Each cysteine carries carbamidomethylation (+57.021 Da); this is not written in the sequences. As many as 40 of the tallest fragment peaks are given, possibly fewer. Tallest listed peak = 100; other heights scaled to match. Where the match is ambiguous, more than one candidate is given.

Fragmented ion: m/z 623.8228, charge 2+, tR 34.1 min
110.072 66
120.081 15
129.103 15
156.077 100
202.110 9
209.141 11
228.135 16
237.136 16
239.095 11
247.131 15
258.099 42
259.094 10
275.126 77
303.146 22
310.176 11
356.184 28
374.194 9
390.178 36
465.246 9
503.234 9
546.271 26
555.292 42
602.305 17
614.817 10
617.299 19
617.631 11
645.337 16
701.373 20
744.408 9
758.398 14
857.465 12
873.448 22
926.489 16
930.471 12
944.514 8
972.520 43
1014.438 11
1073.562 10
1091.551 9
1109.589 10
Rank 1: HHVEVVGVSFH (confident, 99%)
Modifications: none | Molecular formula: C57H83N17O15 | Calculated monoisotopic mass: 1245.6255 Da | Precursor mass error: +4.5 ppm | Intensity explained: 78% | Source protein: Antizyme inhibitor 2 (AZIN2, Q96A70) | Location: 188-198 | Organism: Homo sapiens | Residues whose order the peaks leave open: none
Interpreted peaks:
imm. H 110.07
imm. F 120.08
y1 156.08
int HV-CO 209.14
int HV 237.14
a2 247.13
b2 275.13
y2 303.15
b3-H2O 356.18
b3 374.19
y3 390.18
int HVEV 465.25
b4 503.23
y5 546.27
y10²⁺ 555.29
b5 602.31
parent-H2O²⁺ 614.82
y6 645.34
b6 701.37
y7 744.41
b7 758.40
b8 857.47
y8 873.45
b9-H2O 926.49
y9 972.52
b10-H2O 1073.56

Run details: Sample origin: Homo sapiens. Acquired with HCD fragmentation.